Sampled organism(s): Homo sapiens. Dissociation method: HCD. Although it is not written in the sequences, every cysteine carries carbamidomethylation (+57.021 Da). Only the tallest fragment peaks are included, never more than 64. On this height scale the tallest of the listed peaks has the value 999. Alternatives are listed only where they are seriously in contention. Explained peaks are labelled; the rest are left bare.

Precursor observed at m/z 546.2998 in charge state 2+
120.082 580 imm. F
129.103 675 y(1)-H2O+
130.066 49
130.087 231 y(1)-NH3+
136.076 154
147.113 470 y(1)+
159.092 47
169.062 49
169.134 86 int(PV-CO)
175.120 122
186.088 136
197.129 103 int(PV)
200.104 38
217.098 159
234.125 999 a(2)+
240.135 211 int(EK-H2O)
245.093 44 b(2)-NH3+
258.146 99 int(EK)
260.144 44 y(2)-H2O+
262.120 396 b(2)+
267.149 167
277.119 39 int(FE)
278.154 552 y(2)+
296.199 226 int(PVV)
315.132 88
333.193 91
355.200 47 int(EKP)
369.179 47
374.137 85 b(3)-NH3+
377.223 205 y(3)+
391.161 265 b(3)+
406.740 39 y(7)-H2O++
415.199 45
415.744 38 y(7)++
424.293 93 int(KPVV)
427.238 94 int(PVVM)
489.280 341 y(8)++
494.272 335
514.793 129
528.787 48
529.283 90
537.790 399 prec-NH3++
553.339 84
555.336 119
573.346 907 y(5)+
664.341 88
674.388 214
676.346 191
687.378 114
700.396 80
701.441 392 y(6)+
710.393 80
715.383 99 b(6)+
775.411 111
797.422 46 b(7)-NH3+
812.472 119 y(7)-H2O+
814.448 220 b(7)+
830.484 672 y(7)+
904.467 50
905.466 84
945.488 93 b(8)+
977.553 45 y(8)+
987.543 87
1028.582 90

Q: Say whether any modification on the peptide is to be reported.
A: No, there is none to report.

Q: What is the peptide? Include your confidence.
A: NFEKPVVMK (confidence 99%)

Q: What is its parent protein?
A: Origin recognition complex subunit 4 (ORC4, O43929), residues 366 to 374.